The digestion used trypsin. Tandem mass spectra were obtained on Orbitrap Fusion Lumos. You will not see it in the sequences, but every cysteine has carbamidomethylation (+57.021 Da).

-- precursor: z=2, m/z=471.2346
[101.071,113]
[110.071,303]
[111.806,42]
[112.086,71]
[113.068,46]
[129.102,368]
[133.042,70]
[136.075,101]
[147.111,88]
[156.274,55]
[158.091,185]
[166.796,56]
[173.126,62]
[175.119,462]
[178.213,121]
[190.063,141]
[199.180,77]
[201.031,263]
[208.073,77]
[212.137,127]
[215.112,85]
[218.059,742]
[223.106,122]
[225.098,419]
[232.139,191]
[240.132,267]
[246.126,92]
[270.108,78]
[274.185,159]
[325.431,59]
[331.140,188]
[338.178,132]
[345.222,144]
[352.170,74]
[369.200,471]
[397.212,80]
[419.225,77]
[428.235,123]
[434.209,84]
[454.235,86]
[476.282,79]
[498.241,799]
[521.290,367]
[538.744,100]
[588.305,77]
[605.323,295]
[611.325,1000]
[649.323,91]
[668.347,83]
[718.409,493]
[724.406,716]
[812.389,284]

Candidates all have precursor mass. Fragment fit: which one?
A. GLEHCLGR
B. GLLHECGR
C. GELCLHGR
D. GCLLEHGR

Selected: D, GCLLEHGR. How many b and y ions match? 3 for A, 2 for B, 3 for C and 8 for D.

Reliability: 0.99
Fragment annotation: {"110.07": "imm. H", "112.09": "imm. R-NH3", "133.04": "imm. C(cam)", "158.09": "y1-NH3", "175.12": "y1", "190.06": "a2", "215.11": "y2-NH3", "218.06": "b2", "232.14": "y2", "331.14": "b3", "352.17": "y3-NH3", "369.20": "y3", "434.21": "y7-NH3^2+", "498.24": "y4", "611.33": "y5", "724.41": "y6"}